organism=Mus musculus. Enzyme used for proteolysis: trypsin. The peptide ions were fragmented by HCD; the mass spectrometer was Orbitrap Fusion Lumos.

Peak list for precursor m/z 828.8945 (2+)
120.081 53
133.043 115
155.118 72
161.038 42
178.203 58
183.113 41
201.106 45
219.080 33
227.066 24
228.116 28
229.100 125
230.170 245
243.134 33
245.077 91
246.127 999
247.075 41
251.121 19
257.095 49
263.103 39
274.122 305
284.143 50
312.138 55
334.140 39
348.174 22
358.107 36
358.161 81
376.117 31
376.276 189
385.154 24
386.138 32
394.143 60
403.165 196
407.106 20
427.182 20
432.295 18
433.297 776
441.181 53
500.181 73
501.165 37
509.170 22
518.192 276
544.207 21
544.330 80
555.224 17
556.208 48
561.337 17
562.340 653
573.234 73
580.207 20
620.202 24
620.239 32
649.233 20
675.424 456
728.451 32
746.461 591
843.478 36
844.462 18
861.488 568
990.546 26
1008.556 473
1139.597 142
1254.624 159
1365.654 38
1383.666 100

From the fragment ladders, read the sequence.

From precursor m/z 828.8945 and charge 2+, the neutral mass comes to 1655.774 Da.

y ions read from the C-terminal end; the starting point is water plus a proton (19.018):
y1 376.276: +357.258 = K(+229.16)
y2 433.297: +57.021 = G
y3 562.340: +129.043 = E
y4 675.424: +113.084 = L/I
y5 746.461: +71.037 = A
y6 861.488: +115.027 = D
y7 1008.556: +147.068 = F
y8 1139.597: +131.041 = M
y9 1254.624: +115.027 = D
y10 1383.666: +129.042 = E
Final y -> MH+: 273.12 = a gap that fits C(+57.02) + L/I, or S + W (order open)

The b ions, taken from the N-terminus, build up from a proton (1.007):
b2 274.122: +273.115 = a gap that fits C(+57.02) + L/I, or S + W (order open)
b3 403.165: +129.043 = E
b4 518.192: +115.027 = D
b5 649.233: +131.041 = M

These steps get as far as (273.115 Da)EDMFDALEGK(+229.16), leaving the gaps open. I and L are not distinguished.

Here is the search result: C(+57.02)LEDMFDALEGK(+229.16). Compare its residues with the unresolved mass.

273.115: C(+57.02)L, 273.115 by calculation
Peptide mass: 1655.774 Da (calculated).

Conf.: 99%
Explained peaks: 376.276 -> y1; 433.297 -> y2; 562.340 -> y3; 675.424 -> y4; 746.461 -> y5; 861.488 -> y6; 1008.556 -> y7; 1139.597 -> y8; 1254.624 -> y9; 1383.666 -> y10; 274.122 -> b2; 403.165 -> b3; 518.192 -> b4; 649.233 -> b5; 544.330 -> y3-H2O; 728.451 -> y5-H2O; 843.478 -> y6-H2O; 844.462 -> y6-NH3; 990.546 -> y7-H2O; 1365.654 -> y10-H2O; 385.154 -> b3-H2O; 500.181 -> b4-H2O; 133.043 -> a1; 246.127 -> a2; 219.080 -> DM-CO internal; 227.066 -> ED-H2O internal; 243.134 -> LE internal; 245.077 -> ED internal; 247.075 -> DM internal; 263.103 -> FD internal; 334.140 -> FDA internal; 358.107 -> EDM-H2O internal; 358.161 -> LED internal; 376.117 -> EDM internal; 394.143 -> DMF internal; 509.170 -> DMFD internal; 120.081 -> Imm-F; 230.170 -> cleaved tag